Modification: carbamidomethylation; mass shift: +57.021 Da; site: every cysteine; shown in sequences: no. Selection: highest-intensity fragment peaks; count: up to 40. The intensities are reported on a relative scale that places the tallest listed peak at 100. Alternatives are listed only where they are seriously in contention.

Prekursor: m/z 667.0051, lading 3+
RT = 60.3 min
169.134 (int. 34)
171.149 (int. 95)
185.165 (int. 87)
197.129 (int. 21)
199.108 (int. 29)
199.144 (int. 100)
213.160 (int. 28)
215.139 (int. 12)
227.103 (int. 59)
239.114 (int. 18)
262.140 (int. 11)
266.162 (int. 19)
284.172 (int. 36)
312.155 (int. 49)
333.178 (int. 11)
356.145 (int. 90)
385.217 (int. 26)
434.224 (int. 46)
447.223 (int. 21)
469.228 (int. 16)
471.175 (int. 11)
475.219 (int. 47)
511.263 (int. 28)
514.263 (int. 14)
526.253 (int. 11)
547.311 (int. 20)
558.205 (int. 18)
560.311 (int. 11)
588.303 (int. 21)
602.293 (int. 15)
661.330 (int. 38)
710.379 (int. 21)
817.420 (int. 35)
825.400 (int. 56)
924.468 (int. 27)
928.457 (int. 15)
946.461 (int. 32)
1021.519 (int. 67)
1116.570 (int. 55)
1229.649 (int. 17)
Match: VLSDPEEIGIEGVFETHK (0.99)
Calculated monoisotopic mass: 1997.9946 Da
Error: -0.6 ppm
Intensity explained: 39%
Bond coverage: 9 of 17
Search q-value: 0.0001
Protein match: Isoleucine--tRNA ligase, cytoplasmic (MMYC01_202023, A0A175WCW8)
Location: 1011-1028
Organism: Madurella mycetomatis
Measured neutral mass: 1997.993 Da
Matched peaks: 284.172 y2 | 385.217 y3 | 514.263 y4 | 661.330 y5 | 817.420 y7 | 946.461 y8 | 1116.570 y10 | 1229.649 y11 | 213.160 b2 | 266.162 y2-18 | 928.457 y8-18 | 185.165 a2 | 356.145 internal PEE | 469.228 internal PEEI | 471.175 internal DPEE | 526.253 internal PEEIG

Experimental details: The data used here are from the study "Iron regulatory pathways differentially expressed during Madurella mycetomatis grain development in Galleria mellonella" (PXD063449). Organism: Madurella mycetomatis. Recorded for this sample: strain: MM55; material: mycelia; treatment: iron limitation; time: 7 days; medium: iron-deplete yeast nitrogen base with glucose and glutamine, pH 6.5; extract: SDS lysate, FASP tryptic digest. The proteins underwent trypsin digestion. Instrument: Q Exactive; fragmentation: HCD.